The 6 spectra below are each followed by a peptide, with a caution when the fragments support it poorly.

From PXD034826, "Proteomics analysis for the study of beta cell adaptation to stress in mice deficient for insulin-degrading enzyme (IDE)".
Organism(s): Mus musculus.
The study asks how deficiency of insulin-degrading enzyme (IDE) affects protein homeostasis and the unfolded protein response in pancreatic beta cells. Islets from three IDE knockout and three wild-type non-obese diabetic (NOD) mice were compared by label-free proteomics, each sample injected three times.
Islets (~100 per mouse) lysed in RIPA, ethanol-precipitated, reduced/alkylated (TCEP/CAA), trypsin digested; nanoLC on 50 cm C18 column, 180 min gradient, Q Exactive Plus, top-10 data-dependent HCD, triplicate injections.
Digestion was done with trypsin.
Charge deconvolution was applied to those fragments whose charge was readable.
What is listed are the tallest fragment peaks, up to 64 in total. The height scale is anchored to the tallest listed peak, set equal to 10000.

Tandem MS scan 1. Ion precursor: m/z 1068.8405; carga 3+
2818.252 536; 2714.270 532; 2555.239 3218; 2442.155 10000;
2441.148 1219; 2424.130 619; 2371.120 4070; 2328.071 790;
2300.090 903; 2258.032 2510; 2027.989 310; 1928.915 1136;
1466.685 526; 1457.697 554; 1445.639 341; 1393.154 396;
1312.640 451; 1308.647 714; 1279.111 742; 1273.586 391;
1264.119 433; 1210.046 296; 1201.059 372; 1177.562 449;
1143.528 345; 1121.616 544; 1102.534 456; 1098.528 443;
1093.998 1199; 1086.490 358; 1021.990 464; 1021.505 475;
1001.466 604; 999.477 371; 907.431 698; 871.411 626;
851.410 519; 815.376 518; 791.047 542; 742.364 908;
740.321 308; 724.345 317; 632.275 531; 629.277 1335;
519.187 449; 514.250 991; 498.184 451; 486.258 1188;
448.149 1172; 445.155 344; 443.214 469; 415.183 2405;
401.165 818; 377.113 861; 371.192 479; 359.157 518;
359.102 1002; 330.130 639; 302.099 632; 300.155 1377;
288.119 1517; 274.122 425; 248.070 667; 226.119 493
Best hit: LADDVDLEQVANETHGHVGADLAALC(cam)SEAAL
Probability: 90%
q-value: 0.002 | Precursor neutral mass: 3203.500 Da
Peak labels:
2818.252 536 = unassigned; 2714.270 532 = unassigned; 2555.239 3218 = b25+; 2442.155 10000 = b24+;
2441.148 1219 = unassigned; 2424.130 619 = b24-H2O+; 2371.120 4070 = b23+; 2328.071 790 = unassigned;
2300.090 903 = b22+; 2258.032 2510 = unassigned; 2027.989 310 = unassigned; 1928.915 1136 = unassigned;
1466.685 526 = unassigned; 1457.697 554 = unassigned; 1445.639 341 = unassigned; 1393.154 396 = b27-NH3++;
1312.640 451 = unassigned; 1308.647 714 = unassigned; 1279.111 742 = unassigned; 1273.586 391 = unassigned;
1264.119 433 = unassigned; 1210.046 296 = unassigned; 1201.059 372 = unassigned; 1177.562 449 = b23-NH3++;
1143.528 345 = unassigned; 1121.616 544 = unassigned; 1102.534 456 = unassigned; 1098.528 443 = b10+;
1093.998 1199 = b21++; 1086.490 358 = unassigned; 1021.990 464 = unassigned; 1021.505 475 = unassigned;
1001.466 604 = unassigned; 999.477 371 = unassigned; 907.431 698 = unassigned; 871.411 626 = b8+;
851.410 519 = unassigned; 815.376 518 = unassigned; 791.047 542 = unassigned; 742.364 908 = b7+;
740.321 308 = unassigned; 724.345 317 = b7-H2O+; 632.275 531 = y6-H2O+; 629.277 1335 = b6+;
519.187 449 = unassigned; 514.250 991 = b5+; 498.184 451 = unassigned; 486.258 1188 = a5+;
448.149 1172 = int(C(cam)SEA); 445.155 344 = int(DDVD); 443.214 469 = int(DVDL); 415.183 2405 = b4+;
401.165 818 = int(ADDV); 377.113 861 = int(C(cam)SE); 371.192 479 = int(LEQ); 359.157 518 = int(SEAA);
359.102 1002 = int(C(cam)SE-H2O); 330.130 639 = int(DDV); 302.099 632 = int(ADD); 300.155 1377 = b3+;
288.119 1517 = int(SEA); 274.122 425 = int(LC(cam)); 248.070 667 = int(C(cam)S); 226.119 493 = unassigned

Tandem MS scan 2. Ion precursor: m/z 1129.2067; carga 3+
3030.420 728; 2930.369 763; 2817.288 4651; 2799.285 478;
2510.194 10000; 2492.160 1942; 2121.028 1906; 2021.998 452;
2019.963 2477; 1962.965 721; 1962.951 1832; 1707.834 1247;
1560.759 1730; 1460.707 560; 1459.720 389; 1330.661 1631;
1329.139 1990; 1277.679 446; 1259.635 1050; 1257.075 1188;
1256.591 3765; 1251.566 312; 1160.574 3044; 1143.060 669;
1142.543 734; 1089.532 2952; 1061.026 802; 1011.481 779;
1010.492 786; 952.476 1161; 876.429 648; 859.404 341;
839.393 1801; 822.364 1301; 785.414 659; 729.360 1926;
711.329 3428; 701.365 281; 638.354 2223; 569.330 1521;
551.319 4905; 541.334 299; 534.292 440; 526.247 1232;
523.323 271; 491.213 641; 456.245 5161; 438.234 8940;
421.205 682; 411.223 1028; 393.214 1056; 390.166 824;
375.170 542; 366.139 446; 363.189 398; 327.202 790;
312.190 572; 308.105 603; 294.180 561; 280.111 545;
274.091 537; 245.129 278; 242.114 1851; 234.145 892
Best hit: (cam)-SPLTIC(cam)FPEYTGPSAFTEAVAHIQGQYESK
Probability: 70%
Alternatives: another sequence or form 30%
Precursor neutral mass: 3384.598 Da
Peak labels:
3030.420 728 = unassigned; 2930.369 763 = y26+; 2817.288 4651 = y25+; 2799.285 478 = y25-H2O+;
2510.194 10000 = y23+; 2492.160 1942 = y23-H2O+; 2121.028 1906 = y20+; 2021.998 452 = unassigned;
2019.963 2477 = y19+; 1962.965 721 = unassigned; 1962.951 1832 = y18+; 1707.834 1247 = y15+;
1560.759 1730 = y14+; 1460.707 560 = unassigned; 1459.720 389 = y13+; 1330.661 1631 = y12+;
1329.139 1990 = y24++; 1277.679 446 = unassigned; 1259.635 1050 = y11+; 1257.075 1188 = unassigned;
1256.591 3765 = unassigned; 1251.566 312 = unassigned; 1160.574 3044 = y10+; 1143.060 669 = unassigned;
1142.543 734 = y21++; 1089.532 2952 = y9+; 1061.026 802 = y20++; 1011.481 779 = unassigned;
1010.492 786 = y19++; 952.476 1161 = y8+; 876.429 648 = b7+; 859.404 341 = unassigned;
839.393 1801 = y7+; 822.364 1301 = y7-NH3+; 785.414 659 = unassigned; 729.360 1926 = b6+;
711.329 3428 = y6+; 701.365 281 = a6+; 638.354 2223 = unassigned; 569.330 1521 = b5+;
551.319 4905 = b5-H2O+; 541.334 299 = a5+; 534.292 440 = unassigned; 526.247 1232 = y4+;
523.323 271 = unassigned; 491.213 641 = int(PEYT); 456.245 5161 = b4+; 438.234 8940 = b4-H2O+;
421.205 682 = unassigned; 411.223 1028 = unassigned; 393.214 1056 = unassigned; 390.166 824 = int(PEY);
375.170 542 = int(TIC(cam)); 366.139 446 = unassigned; 363.189 398 = y3+; 327.202 790 = a3+;
312.190 572 = int(PLT); 308.105 603 = int(C(cam)F); 294.180 561 = int(PLT-H2O); 280.111 545 = int(C(cam)F-CO);
274.091 537 = unassigned; 245.129 278 = int(FP); 242.114 1851 = b2+; 234.145 892 = y2+

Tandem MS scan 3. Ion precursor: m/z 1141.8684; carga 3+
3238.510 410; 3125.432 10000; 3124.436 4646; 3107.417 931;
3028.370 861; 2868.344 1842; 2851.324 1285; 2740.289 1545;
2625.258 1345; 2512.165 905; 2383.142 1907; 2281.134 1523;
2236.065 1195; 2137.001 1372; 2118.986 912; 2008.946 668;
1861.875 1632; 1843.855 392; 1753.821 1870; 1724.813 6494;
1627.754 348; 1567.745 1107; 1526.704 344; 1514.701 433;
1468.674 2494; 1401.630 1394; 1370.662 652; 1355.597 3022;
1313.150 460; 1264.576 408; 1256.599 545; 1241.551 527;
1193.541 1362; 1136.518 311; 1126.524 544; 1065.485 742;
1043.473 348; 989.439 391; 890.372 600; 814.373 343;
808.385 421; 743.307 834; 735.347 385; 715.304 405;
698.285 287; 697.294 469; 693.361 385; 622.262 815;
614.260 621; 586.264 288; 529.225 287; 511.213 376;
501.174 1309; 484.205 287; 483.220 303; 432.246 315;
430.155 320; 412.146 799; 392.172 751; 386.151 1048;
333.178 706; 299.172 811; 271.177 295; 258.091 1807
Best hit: (cam)-AGLPC(cam)QDLEFVQFHPTGIYGAGC(cam)LITEGC(cam)R
Probability: 60%
Alternatives: another sequence or form 40%
Precursor neutral mass: 3422.583 Da
Peak labels:
3238.510 410 = y28+; 3125.432 10000 = y27+; 3124.436 4646 = unassigned; 3107.417 931 = y27-H2O+;
3028.370 861 = y26+; 2868.344 1842 = y25+; 2851.324 1285 = y25-NH3+; 2740.289 1545 = y24+;
2625.258 1345 = y23+; 2512.165 905 = y22+; 2383.142 1907 = y21+; 2281.134 1523 = unassigned;
2236.065 1195 = y20+; 2137.001 1372 = y19+; 2118.986 912 = y19-H2O+; 2008.946 668 = y18+;
1861.875 1632 = y17+; 1843.855 392 = y17-H2O+; 1753.821 1870 = unassigned; 1724.813 6494 = y16+;
1627.754 348 = y15+; 1567.745 1107 = unassigned; 1526.704 344 = y14+; 1514.701 433 = y26++;
1468.674 2494 = unassigned; 1401.630 1394 = unassigned; 1370.662 652 = y24++; 1355.597 3022 = unassigned;
1313.150 460 = y23++; 1264.576 408 = unassigned; 1256.599 545 = y22++; 1241.551 527 = unassigned;
1193.541 1362 = y11+; 1136.518 311 = y10+; 1126.524 544 = unassigned; 1065.485 742 = y9+;
1043.473 348 = unassigned; 989.439 391 = unassigned; 890.372 600 = unassigned; 814.373 343 = y15++;
808.385 421 = unassigned; 743.307 834 = int(PC(cam)QDLE); 735.347 385 = y6+; 715.304 405 = unassigned;
698.285 287 = unassigned; 697.294 469 = unassigned; 693.361 385 = unassigned; 622.262 815 = y5+;
614.260 621 = int(PC(cam)QDL); 586.264 288 = unassigned; 529.225 287 = unassigned; 511.213 376 = unassigned;
501.174 1309 = int(PC(cam)QD); 484.205 287 = unassigned; 483.220 303 = unassigned; 432.246 315 = unassigned;
430.155 320 = unassigned; 412.146 799 = unassigned; 392.172 751 = y3+; 386.151 1048 = int(PC(cam)Q);
333.178 706 = unassigned; 299.172 811 = b3+; 271.177 295 = a3+; 258.091 1807 = int(PC(cam))

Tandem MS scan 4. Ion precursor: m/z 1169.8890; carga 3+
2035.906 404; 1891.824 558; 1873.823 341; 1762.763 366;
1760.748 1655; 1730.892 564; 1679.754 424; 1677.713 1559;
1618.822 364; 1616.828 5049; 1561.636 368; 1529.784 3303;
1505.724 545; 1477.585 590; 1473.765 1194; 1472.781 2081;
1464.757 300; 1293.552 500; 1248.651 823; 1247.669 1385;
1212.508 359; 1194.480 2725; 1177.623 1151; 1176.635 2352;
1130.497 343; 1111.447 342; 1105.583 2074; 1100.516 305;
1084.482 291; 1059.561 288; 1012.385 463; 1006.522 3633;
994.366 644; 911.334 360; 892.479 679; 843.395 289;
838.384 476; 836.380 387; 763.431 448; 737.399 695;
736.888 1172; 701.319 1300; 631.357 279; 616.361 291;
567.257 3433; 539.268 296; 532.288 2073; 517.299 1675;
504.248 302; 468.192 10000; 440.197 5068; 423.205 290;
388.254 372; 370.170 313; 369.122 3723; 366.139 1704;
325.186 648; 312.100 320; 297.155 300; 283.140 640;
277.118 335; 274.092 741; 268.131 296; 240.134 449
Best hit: C(pyrocam)PAGVVPAC(cam)HNSEDTVTISGPQAAVNEFVEQLK
Probability: 70%
Alternatives: another sequence or form 30%
Precursor neutral mass: 3506.645 Da
Peak labels:
2035.906 404 = b20+; 1891.824 558 = b18+; 1873.823 341 = b18-H2O+; 1762.763 366 = unassigned;
1760.748 1655 = b17-H2O+; 1730.892 564 = unassigned; 1679.754 424 = unassigned; 1677.713 1559 = b16+;
1618.822 364 = unassigned; 1616.828 5049 = y15+; 1561.636 368 = unassigned; 1529.784 3303 = y14+;
1505.724 545 = unassigned; 1477.585 590 = b14+; 1473.765 1194 = unassigned; 1472.781 2081 = y13+;
1464.757 300 = unassigned; 1293.552 500 = unassigned; 1248.651 823 = unassigned; 1247.669 1385 = y11+;
1212.508 359 = unassigned; 1194.480 2725 = unassigned; 1177.623 1151 = unassigned; 1176.635 2352 = y10+;
1130.497 343 = unassigned; 1111.447 342 = unassigned; 1105.583 2074 = y9+; 1100.516 305 = unassigned;
1084.482 291 = unassigned; 1059.561 288 = unassigned; 1012.385 463 = unassigned; 1006.522 3633 = y8+;
994.366 644 = unassigned; 911.334 360 = unassigned; 892.479 679 = y7+; 843.395 289 = unassigned;
838.384 476 = unassigned; 836.380 387 = unassigned; 763.431 448 = y6+; 737.399 695 = unassigned;
736.888 1172 = y13++; 701.319 1300 = unassigned; 631.357 279 = unassigned; 616.361 291 = y5+;
567.257 3433 = b6+; 539.268 296 = a6+; 532.288 2073 = unassigned; 517.299 1675 = y4+;
504.248 302 = int(FVEQ); 468.192 10000 = b5+; 440.197 5068 = a5+; 423.205 290 = unassigned;
388.254 372 = y3+; 370.170 313 = int(SGPQ); 369.122 3723 = b4+; 366.139 1704 = unassigned;
325.186 648 = int(PAGV); 312.100 320 = b3+; 297.155 300 = int(PQA); 283.140 640 = int(GPQ);
277.118 335 = int(EF); 274.092 741 = unassigned; 268.131 296 = unassigned; 240.134 449 = unassigned

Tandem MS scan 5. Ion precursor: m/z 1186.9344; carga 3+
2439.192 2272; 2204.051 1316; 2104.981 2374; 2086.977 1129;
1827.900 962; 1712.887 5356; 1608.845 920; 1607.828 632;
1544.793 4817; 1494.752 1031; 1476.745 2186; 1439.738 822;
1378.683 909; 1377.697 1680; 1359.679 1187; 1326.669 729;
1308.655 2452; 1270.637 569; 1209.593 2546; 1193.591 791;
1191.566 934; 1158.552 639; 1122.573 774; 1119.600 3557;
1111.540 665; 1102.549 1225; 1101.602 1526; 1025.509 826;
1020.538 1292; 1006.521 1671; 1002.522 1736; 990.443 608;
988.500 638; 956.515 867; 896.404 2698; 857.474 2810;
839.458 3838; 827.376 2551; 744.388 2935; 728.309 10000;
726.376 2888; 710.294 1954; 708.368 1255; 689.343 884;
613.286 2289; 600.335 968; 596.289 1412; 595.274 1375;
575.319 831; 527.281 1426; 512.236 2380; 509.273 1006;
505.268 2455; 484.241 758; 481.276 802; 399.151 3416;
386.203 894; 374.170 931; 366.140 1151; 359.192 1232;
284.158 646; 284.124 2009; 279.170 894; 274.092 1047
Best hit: GSITSVQAIYVPADDLTDPAPATTFAHLDATTVLS
Probability: 90%
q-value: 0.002 | Precursor neutral mass: 3557.781 Da
Peak labels:
2439.192 2272 = unassigned; 2204.051 1316 = unassigned; 2104.981 2374 = unassigned; 2086.977 1129 = unassigned;
1827.900 962 = y18+; 1712.887 5356 = y17+; 1608.845 920 = unassigned; 1607.828 632 = unassigned;
1544.793 4817 = y15+; 1494.752 1031 = unassigned; 1476.745 2186 = unassigned; 1439.738 822 = unassigned;
1378.683 909 = unassigned; 1377.697 1680 = unassigned; 1359.679 1187 = unassigned; 1326.669 729 = unassigned;
1308.655 2452 = unassigned; 1270.637 569 = unassigned; 1209.593 2546 = unassigned; 1193.591 791 = unassigned;
1191.566 934 = unassigned; 1158.552 639 = unassigned; 1122.573 774 = unassigned; 1119.600 3557 = b11+;
1111.540 665 = unassigned; 1102.549 1225 = unassigned; 1101.602 1526 = b11-H2O+; 1025.509 826 = unassigned;
1020.538 1292 = b10+; 1006.521 1671 = unassigned; 1002.522 1736 = b10-H2O+; 990.443 608 = unassigned;
988.500 638 = unassigned; 956.515 867 = y9+; 896.404 2698 = unassigned; 857.474 2810 = b9+;
839.458 3838 = b9-H2O+; 827.376 2551 = unassigned; 744.388 2935 = b8+; 728.309 10000 = unassigned;
726.376 2888 = b8-H2O+; 710.294 1954 = unassigned; 708.368 1255 = unassigned; 689.343 884 = unassigned;
613.286 2289 = int(PADDLT); 600.335 968 = unassigned; 596.289 1412 = unassigned; 595.274 1375 = unassigned;
575.319 831 = unassigned; 527.281 1426 = b6-H2O+; 512.236 2380 = int(PADDL); 509.273 1006 = unassigned;
505.268 2455 = y10-H2O++; 484.241 758 = unassigned; 481.276 802 = unassigned; 399.151 3416 = int(PADD);
386.203 894 = int(SVQA); 374.170 931 = unassigned; 366.140 1151 = unassigned; 359.192 1232 = b4+;
284.158 646 = unassigned; 284.124 2009 = int(PAD); 279.170 894 = unassigned; 274.092 1047 = unassigned

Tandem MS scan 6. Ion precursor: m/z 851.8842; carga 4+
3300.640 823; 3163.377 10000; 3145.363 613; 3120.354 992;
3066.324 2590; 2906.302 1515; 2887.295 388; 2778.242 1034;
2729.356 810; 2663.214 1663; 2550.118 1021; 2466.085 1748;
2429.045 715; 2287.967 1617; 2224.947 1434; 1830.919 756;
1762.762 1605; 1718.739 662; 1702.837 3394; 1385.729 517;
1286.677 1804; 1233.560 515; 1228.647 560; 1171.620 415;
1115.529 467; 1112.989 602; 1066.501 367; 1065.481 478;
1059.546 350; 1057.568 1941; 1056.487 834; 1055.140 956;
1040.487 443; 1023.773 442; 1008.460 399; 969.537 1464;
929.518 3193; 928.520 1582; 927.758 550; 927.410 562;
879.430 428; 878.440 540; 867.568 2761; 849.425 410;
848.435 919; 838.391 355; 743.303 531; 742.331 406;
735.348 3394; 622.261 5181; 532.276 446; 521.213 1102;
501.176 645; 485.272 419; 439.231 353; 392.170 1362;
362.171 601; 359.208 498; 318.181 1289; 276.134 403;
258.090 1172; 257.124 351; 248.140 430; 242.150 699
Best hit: AGLPC(cam)QDLEFVQFHPTGIYGAGC(cam)LITEGC(cam)R, carrying a calcium ion in place of two protons (+37.947 Da) at an undetermined site
Probability: 40%
Alternatives: another sequence or form 60%
Precursor neutral mass: 3403.508 Da
Peak labels:
3300.640 823 = unassigned; 3163.377 10000 = y27+; 3145.363 613 = y27-H2O+; 3120.354 992 = unassigned;
3066.324 2590 = y26+; 2906.302 1515 = y25+; 2887.295 388 = unassigned; 2778.242 1034 = y24+;
2729.356 810 = unassigned; 2663.214 1663 = y23+; 2550.118 1021 = y22+; 2466.085 1748 = unassigned;
2429.045 715 = unassigned; 2287.967 1617 = unassigned; 2224.947 1434 = unassigned; 1830.919 756 = unassigned;
1762.762 1605 = unassigned; 1718.739 662 = unassigned; 1702.837 3394 = unassigned; 1385.729 517 = unassigned;
1286.677 1804 = unassigned; 1233.560 515 = unassigned; 1228.647 560 = unassigned; 1171.620 415 = unassigned;
1115.529 467 = unassigned; 1112.989 602 = unassigned; 1066.501 367 = unassigned; 1065.481 478 = y9+;
1059.546 350 = unassigned; 1057.568 1941 = unassigned; 1056.487 834 = unassigned; 1055.140 956 = y27+++;
1040.487 443 = unassigned; 1023.773 442 = unassigned; 1008.460 399 = y8+; 969.537 1464 = unassigned;
929.518 3193 = unassigned; 928.520 1582 = unassigned; 927.758 550 = unassigned; 927.410 562 = unassigned;
879.430 428 = unassigned; 878.440 540 = unassigned; 867.568 2761 = unassigned; 849.425 410 = unassigned;
848.435 919 = y7+; 838.391 355 = unassigned; 743.303 531 = unassigned; 742.331 406 = unassigned;
735.348 3394 = y6+; 622.261 5181 = y5+; 532.276 446 = int(PTGIY); 521.213 1102 = y4+;
501.176 645 = int(PC(cam)QD); 485.272 419 = unassigned; 439.231 353 = unassigned; 392.170 1362 = y3+;
362.171 601 = unassigned; 359.208 498 = unassigned; 318.181 1289 = unassigned; 276.134 403 = int(QF);
258.090 1172 = int(PC(cam)); 257.124 351 = unassigned; 248.140 430 = int(QF-CO); 242.150 699 = b3+